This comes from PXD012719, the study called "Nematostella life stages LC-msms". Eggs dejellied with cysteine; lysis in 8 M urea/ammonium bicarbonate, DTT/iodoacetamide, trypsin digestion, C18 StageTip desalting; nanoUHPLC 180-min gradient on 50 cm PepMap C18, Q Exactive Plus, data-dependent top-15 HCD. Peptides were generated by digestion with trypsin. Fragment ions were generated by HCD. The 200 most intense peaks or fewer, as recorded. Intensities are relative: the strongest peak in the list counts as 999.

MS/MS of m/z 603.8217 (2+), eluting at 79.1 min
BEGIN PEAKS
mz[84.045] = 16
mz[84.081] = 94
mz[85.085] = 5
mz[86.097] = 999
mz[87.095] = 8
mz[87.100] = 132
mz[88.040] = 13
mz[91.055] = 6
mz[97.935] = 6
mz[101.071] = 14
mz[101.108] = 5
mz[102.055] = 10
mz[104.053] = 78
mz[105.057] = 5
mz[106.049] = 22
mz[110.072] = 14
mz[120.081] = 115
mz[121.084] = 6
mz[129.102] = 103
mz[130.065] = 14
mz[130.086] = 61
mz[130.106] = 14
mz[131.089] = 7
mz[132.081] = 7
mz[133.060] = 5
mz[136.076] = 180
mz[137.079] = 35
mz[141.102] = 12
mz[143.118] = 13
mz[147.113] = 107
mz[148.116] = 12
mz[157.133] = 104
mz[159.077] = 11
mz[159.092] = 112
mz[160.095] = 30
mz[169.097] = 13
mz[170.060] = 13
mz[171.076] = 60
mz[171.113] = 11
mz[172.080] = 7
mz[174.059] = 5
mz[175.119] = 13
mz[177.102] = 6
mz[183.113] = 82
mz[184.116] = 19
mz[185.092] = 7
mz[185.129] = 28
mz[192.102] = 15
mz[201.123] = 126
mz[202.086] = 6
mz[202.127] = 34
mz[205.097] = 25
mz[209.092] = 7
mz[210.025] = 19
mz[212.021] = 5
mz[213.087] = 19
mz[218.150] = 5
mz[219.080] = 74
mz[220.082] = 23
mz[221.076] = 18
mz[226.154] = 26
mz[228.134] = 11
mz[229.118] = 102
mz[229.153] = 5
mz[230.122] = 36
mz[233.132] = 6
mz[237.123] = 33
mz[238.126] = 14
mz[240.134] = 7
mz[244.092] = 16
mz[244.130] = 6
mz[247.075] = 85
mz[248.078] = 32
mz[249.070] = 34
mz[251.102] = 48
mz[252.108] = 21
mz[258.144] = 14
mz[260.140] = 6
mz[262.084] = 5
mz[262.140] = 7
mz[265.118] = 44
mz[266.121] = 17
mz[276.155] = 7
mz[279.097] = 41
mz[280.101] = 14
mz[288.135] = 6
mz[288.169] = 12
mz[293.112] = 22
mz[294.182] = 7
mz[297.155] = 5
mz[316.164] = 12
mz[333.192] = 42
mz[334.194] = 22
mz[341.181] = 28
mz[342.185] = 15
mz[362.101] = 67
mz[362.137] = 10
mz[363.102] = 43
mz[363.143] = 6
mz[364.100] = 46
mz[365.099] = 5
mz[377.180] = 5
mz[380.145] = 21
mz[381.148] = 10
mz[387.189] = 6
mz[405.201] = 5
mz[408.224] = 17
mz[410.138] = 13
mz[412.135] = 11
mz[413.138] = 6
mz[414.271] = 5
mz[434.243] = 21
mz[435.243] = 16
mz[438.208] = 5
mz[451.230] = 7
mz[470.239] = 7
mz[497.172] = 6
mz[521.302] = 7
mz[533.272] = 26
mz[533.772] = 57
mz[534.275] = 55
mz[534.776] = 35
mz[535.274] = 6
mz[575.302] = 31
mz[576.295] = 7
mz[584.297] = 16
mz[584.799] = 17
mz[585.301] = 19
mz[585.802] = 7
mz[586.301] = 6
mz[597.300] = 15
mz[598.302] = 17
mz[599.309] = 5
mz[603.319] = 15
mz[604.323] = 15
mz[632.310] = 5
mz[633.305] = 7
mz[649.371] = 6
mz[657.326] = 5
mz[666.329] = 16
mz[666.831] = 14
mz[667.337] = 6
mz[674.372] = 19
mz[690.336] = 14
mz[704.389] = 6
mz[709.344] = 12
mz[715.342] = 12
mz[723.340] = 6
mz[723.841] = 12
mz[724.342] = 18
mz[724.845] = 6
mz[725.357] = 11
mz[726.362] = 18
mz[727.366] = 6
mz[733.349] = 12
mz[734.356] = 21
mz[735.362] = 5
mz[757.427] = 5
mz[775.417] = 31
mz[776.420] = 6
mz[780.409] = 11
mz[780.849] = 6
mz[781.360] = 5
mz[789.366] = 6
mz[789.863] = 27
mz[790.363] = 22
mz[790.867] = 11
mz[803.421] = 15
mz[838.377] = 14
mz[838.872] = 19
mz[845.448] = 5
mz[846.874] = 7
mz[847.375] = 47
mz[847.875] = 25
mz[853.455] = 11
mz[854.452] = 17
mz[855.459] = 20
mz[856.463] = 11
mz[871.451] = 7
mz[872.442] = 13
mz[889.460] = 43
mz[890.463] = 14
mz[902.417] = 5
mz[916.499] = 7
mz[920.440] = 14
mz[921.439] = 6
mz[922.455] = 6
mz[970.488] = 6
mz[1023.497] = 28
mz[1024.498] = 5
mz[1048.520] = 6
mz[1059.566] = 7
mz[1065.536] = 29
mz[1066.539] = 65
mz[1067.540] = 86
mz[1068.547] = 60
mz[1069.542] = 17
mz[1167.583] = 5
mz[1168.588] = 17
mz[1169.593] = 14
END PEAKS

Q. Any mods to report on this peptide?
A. Nope.

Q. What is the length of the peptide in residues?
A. 11 residues in total.

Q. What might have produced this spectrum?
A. FGINTVGLEEK - 99%

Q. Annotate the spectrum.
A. y(1)+ (147.113), y(2)+ (276.155), y(3)+ (405.201), y(5)+ (575.302), y(6)+ (674.372), y(7)+ (775.417), y(8)+ (889.460), y(10)+ (1059.566), b(2)+ (205.097), b(5)+ (533.272), y(1)-H2O+ (129.102), y(1)-NH3+ (130.086), y(2)-H2O+ (258.144), y(3)-H2O+ (387.189), y(8)-H2O+ (871.451), y(8)-NH3+ (872.442), a(2)+ (177.102), imm. E-H2O (84.045), imm. K-NH3 (84.081), imm. L/I (86.097), imm. K (101.108), imm. E (102.055), imm. F (120.081), imm. K-NH3 M+1 (85.085), imm. L/I M+1 (87.100), imm. F M+1 (121.084), y(1)-H2O+ M+1 (130.106), y(1)-NH3+ M+1 (131.089), y(1)+ M+1 (148.116), y(7)+ M+1 (776.420), y(8)+ M+1 (890.463)